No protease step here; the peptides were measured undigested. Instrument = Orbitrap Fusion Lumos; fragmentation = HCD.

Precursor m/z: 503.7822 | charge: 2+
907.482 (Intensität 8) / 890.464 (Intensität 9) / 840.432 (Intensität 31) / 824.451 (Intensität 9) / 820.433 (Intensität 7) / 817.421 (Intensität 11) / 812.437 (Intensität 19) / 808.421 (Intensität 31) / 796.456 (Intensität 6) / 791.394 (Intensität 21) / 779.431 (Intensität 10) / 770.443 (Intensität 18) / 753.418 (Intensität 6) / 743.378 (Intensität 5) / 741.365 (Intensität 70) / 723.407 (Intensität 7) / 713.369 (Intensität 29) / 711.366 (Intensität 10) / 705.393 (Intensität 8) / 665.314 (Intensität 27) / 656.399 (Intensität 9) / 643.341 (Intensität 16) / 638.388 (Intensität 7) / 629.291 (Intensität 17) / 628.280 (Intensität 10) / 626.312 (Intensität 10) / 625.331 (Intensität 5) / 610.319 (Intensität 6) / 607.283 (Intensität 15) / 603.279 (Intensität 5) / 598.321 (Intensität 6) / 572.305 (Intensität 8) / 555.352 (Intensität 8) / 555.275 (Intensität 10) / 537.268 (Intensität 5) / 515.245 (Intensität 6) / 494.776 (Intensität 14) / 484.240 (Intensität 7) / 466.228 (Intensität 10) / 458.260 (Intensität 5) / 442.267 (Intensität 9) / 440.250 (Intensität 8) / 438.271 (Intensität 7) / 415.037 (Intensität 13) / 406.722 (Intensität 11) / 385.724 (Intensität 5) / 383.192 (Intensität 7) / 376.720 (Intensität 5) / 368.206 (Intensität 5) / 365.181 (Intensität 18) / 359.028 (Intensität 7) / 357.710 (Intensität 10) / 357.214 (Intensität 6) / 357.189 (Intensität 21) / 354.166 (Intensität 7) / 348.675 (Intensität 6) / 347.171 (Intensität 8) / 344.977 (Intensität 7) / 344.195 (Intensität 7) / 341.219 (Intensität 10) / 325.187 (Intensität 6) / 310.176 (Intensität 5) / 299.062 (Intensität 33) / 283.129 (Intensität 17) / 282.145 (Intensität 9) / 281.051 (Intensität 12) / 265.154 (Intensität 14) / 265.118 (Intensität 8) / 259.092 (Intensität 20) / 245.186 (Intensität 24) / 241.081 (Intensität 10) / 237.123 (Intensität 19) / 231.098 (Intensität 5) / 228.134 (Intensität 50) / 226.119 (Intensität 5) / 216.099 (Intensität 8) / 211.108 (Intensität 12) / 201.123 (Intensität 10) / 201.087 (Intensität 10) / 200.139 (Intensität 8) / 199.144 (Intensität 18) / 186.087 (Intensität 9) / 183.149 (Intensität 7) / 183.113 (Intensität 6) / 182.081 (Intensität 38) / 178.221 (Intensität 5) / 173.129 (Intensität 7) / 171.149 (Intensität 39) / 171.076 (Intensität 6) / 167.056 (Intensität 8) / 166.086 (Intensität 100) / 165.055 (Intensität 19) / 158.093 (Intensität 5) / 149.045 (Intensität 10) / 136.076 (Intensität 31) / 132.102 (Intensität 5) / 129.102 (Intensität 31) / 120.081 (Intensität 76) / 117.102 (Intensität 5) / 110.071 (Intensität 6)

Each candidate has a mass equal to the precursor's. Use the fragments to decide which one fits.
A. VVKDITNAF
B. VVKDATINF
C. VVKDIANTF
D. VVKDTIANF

Selected: A, VVKDITNAF. In terms of matched b and y ions, the counts are 10 for A, 5 for B, 6 for C and 6 for D.

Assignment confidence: very strong
Peak labels: 166.086 = y1, 237.123 = y2, 808.421 = y7, 907.482 = y8, 199.144 = b2, 442.267 = b4, 555.352 = b5, 656.399 = b6, 770.443 = b7, 385.724 = b7++, 791.394 = y7-NH3, 890.464 = y8-NH3, 638.388 = b6-H2O, 753.418 = b7-NH3, 376.720 = b7-H2O++, 824.451 = b8-NH3, 171.149 = a2, 494.776 = p-H2O++, 357.214 = internal-KDI, 458.260 = internal-KDIT, 120.081 = Imm-F
Further peaks fit a co-eluting peptide: VQIPPSTTY, 2+, precursor 503.27. Ions: 182.081 = y1, 228.134 = b2, 283.129 = y2, 341.219 = b3, 438.271 = b4, 665.314 = y6, 723.407 = b7